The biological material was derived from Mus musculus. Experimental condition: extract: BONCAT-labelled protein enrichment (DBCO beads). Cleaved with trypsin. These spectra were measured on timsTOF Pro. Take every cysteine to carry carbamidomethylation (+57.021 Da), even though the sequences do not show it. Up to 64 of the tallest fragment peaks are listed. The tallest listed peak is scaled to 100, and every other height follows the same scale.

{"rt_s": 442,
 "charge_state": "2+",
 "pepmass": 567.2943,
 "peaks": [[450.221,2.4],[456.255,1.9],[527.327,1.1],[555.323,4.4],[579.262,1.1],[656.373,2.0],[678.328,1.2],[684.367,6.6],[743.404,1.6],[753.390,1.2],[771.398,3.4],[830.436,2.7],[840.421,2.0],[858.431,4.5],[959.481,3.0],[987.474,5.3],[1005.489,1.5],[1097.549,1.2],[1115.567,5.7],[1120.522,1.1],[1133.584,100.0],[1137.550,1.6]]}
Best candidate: [+27.9949]-RATVVESSEK
Probability: 0.55
Runners-up: RAT[+27.9949]VVESSEK (0.15)
Too few site-determining ions to place the modification firmly.
Fragment assignments, assuming the first: 1133.58 prec, 684.37 b6, 987.47 b9, 858.43 b8, 555.32 b5, 771.40 b7, 959.48 a9, 830.44 a8, 450.22 y4, 840.42 b8-H2O, 656.37 a6, 456.26 b4, 743.40 a7, 753.39 b7-H2O, 678.33 y6, 579.26 y5, 527.33 a5